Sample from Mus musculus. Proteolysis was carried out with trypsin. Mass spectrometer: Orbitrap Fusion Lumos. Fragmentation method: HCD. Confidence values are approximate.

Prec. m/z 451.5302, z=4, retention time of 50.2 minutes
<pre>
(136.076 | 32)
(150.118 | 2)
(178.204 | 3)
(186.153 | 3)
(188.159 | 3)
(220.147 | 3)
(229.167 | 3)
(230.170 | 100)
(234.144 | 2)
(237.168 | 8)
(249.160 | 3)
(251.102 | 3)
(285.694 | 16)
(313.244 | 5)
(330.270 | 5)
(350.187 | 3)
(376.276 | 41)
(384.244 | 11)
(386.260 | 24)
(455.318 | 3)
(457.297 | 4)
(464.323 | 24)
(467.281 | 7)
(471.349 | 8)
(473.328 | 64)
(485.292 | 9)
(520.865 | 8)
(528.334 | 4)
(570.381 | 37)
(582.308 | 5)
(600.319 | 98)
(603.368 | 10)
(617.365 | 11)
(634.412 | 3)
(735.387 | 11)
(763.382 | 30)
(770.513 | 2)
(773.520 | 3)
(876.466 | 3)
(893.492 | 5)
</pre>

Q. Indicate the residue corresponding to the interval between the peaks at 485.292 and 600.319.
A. A difference of 115.027 is observed; it matches aspartate (D), residue mass 115.027.

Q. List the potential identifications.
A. [TMT6plex]-PGTDYLK[TMT6plex]PPK[TMT6plex]
Confidence: 99%

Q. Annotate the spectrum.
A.
136.08 → immonium Y
230.17 → whole tag
237.17 → y2 2+
285.69 → y3 2+
376.28 → y1
384.24 → b2
455.32 → y2-H2O
457.30 → a3
464.32 → y4 2+
467.28 → b3-H2O
471.35 → internal-LK[TMT6plex]
473.33 → y2
485.29 → b3
520.87 → y5 2+
570.38 → y3
582.31 → b4-H2O
600.32 → b4
617.37 → b7 2+
634.41 → internal-YLK[TMT6plex]
735.39 → a5
763.38 → b5
876.47 → b6